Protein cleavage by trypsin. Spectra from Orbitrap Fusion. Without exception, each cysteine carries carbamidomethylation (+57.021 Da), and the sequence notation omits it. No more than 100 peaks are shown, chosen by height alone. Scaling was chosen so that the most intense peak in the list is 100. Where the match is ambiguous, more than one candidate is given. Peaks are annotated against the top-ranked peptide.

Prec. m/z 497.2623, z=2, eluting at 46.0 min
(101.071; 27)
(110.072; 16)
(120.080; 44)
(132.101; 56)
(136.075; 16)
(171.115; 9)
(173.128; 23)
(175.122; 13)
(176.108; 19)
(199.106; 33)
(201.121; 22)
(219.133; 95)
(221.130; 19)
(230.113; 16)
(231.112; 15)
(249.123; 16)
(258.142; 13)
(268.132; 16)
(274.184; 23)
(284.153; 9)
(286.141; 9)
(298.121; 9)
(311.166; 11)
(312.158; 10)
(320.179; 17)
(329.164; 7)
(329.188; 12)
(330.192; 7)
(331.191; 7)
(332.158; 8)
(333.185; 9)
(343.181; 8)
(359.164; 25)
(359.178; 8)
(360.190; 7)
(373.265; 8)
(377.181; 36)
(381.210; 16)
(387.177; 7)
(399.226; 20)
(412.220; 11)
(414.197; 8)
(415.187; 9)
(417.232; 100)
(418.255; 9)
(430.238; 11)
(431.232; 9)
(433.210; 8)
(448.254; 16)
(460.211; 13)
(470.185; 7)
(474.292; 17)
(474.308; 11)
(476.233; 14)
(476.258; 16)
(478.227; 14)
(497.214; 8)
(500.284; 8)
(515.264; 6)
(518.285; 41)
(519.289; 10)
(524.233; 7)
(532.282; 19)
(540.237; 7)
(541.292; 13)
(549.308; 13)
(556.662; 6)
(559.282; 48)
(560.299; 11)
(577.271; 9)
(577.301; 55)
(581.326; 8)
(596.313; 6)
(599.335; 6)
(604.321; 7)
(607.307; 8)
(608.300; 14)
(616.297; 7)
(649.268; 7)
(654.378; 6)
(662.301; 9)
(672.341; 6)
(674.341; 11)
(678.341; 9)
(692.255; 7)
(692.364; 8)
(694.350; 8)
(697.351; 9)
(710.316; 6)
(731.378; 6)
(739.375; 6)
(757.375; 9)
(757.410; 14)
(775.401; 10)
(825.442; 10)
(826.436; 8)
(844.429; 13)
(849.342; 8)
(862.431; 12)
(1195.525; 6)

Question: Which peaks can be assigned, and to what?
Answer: 417.232 (y4); 219.133 (y2); 132.101 (y1); 577.301 (b5); 559.282 (b5-H2O); 120.080 (imm F); 518.285 (y5); 377.181 (b3); 199.106 (internal TP); 101.071 (imm Q); 201.121 (y2-H2O); 399.226 (y4-H2O); 221.130 (a2); 320.179 (y3); 448.254 (a4); 230.113 (internal TQ); 249.123 (b2); 476.258 (b4); 231.112 (b2-H2O); 844.429 (b8-H2O); 862.431 (b8); 674.341 (b6); 519.289 (y5 isotope); 775.401 (b7); 286.141 (internal PTS); 757.375 (b7-H2O); 359.178 (b3-H2O); 599.335 (y6-H2O)

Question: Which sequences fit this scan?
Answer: FTQVTPTSL - very strong

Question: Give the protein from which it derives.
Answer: Fibronectin (FN1, A0A6D2WFV4, Pan troglodytes), residues 1821 to 1829 (not unique: other genes encoding it, 1).

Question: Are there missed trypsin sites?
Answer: Zero missed sites.

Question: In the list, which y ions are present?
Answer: y1, y2, y3, y4 and y5.

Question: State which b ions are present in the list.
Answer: b2, b3, b4, b5, b6, b7 and b8.